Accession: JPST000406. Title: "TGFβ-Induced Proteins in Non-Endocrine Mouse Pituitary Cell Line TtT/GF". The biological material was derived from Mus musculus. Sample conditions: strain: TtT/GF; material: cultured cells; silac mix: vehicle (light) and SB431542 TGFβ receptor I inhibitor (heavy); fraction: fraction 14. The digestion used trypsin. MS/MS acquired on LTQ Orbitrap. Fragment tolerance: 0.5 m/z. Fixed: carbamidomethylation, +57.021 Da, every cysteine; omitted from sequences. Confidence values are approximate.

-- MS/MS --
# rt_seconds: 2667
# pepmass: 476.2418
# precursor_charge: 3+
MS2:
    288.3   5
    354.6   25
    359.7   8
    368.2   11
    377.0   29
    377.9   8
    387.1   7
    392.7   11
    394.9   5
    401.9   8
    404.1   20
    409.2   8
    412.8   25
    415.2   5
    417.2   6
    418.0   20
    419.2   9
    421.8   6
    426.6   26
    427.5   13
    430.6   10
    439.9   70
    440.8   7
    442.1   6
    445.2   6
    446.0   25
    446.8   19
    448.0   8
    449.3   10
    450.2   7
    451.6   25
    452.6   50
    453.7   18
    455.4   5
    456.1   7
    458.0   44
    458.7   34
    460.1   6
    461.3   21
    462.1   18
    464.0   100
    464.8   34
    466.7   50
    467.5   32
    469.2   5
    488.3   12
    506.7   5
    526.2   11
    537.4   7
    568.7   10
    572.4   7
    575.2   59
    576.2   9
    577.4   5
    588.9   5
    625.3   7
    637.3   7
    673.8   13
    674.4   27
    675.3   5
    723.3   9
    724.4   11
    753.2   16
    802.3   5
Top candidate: SWHDVQVSTAYK[Label:13C(6)] - 99%
PTMs: a heavy SILAC label on K12
Calculated mass: 1425.6984 Da
Share of listed intensity explained: 25%
Cleavages seen: 6 of 11
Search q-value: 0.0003
Protein match: Tumor protein D52-like 2 (Tpd52l2, Q8BKP1)
Species: Mus musculus
Order taken from the database: S1-D4, A10-K12
Fragment assignments: [(368.2, "b6-H2O 2+"), (377.0, "b6 2+"), (387.1, "y3"), (426.6, "b7 2+"), (451.6, "y8 2+"), (461.3, "b8-H2O 2+"), (488.3, "y4"), (526.2, "b4"), (575.2, "y5"), (576.2, "y5 isotope"), (625.3, "b5"), (674.4, "y6"), (675.3, "y6 isotope"), (753.2, "b6"), (802.3, "y7")]